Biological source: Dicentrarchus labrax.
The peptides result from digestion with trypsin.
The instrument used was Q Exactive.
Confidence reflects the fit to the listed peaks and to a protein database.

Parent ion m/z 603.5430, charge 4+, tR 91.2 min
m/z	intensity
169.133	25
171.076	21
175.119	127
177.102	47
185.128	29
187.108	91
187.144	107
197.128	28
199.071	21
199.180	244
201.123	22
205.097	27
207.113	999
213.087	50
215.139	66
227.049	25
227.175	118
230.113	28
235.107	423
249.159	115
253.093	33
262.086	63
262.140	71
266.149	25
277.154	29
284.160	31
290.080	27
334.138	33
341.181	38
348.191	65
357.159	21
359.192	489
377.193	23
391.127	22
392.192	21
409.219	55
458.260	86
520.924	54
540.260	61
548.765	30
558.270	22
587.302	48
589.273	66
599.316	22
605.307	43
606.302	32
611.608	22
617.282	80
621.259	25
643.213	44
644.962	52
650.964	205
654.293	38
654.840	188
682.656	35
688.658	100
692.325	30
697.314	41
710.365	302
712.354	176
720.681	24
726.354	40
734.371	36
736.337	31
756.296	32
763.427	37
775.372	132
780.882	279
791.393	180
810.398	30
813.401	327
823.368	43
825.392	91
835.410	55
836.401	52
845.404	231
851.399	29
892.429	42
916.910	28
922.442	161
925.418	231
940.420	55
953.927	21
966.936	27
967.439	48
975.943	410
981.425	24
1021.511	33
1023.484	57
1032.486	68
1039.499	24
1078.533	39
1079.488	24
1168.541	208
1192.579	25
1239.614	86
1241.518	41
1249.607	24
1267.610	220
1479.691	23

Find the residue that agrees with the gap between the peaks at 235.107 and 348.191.
Subtraction gives 113.084, which matches the residue mass of leucine or isoleucine (L/I) (113.084).

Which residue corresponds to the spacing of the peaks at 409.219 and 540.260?
The match is methionine (M): gap 131.041, residue mass 131.040.

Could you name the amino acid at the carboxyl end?
Residue: arginine (R).

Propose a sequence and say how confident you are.
* AYILTC(cam)EHDVLRDDGLMYAR - confident, 99%

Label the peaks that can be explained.
- y1, 175.119
- internal-LT-CO, 187.144
- internal-LT-H2O, 197.128
- internal-IL-CO, 199.180
- a2, 207.113
- internal-LT, 215.139
- internal-IL, 227.175
- b2, 235.107
- internal-YI-CO, 249.159
- internal-HD, 253.093
- internal-TC(cam), 262.086
- internal-YI, 277.154
- internal-C(cam)E, 290.080
- b3, 348.191
- internal-TC(cam)E, 391.127
- y3-NH3, 392.192
- y3, 409.219
- y13(3+), 520.924
- y4, 540.260
- y9(2+), 548.765
- y10(2+), 605.307
- y15(3+), 617.282
- y16(3+), 650.964
- y11(2+), 654.840
- y17(3+), 688.658
- y6, 710.365
- y12(2+), 712.354
- y18(3+), 726.354
- y13(2+), 780.882
- y7, 825.392
- y14-H2O(2+), 836.401
- y14(2+), 845.404
- b7, 851.399
- y15-NH3(2+), 916.910
- y15(2+), 925.418
- y8, 940.420
- y16-H2O(2+), 966.936
- y16-NH3(2+), 967.439
- y16(2+), 975.943
- y17-H2O(2+), 1023.484
- y17(2+), 1032.486
- y9-NH3, 1079.488
- y10-NH3, 1192.579

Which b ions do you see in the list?
b2, b3 and b7.

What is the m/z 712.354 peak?
Peak m/z 712.354 -> y12(2+): the last 12 residues (DVLRDDGLMYAR), charge 2+.